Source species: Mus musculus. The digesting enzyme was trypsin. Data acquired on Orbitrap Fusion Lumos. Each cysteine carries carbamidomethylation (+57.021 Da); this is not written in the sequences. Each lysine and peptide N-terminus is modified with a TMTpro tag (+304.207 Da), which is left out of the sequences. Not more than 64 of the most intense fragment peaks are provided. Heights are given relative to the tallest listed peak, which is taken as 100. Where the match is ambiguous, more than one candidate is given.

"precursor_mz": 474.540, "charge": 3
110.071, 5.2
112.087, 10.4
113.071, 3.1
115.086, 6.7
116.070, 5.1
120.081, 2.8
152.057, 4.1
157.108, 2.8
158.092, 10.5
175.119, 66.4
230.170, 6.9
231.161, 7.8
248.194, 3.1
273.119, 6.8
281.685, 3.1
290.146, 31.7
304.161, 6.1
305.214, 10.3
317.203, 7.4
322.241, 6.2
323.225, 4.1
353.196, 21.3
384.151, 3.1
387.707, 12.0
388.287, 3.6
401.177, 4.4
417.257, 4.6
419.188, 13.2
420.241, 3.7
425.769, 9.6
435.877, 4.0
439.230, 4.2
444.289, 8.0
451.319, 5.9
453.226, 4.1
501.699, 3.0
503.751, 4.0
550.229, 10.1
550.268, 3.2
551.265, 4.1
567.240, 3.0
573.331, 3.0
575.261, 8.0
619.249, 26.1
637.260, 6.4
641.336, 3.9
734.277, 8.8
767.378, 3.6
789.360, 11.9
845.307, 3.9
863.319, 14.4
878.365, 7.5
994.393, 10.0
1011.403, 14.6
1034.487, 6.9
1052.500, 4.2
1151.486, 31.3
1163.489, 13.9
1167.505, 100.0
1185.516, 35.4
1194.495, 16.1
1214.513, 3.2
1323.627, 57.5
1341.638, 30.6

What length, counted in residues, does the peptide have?
8 residues in total.

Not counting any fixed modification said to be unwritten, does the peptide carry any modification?
Yes. Present: phosphorylation on S4.

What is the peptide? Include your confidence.
REDS[Phospho]MEDR, probability 99%

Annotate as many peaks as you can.
mz,ion
112.087,immonium R-NH3
157.108,y1-H2O
158.092,y1-NH3
175.119,y1
231.161,b1²⁺
273.119,y2-NH3
290.146,y2
305.214,cleaved tag
353.196,b3²⁺
387.707,b4-H3PO4²⁺
401.177,y3-H2O
419.188,y3
453.226,b5-H3PO4²⁺
550.229,y4
573.331,b2-NH3
575.261,b7-H3PO4²⁺
619.249,y5-H3PO4
734.277,y6-H3PO4
863.319,y7-H3PO4
1034.487,b6-H3PO4

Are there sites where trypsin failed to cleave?
The number of missed sites is 1: after R1.

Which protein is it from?
Cyclin-dependent kinase 11B (Cdk11b, P24788), residues 69 to 76.

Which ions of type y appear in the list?
y1, y2, y3 and y4.

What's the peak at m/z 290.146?
m/z 290.146, ion y2, the last 2 residues (DR), charge 1+.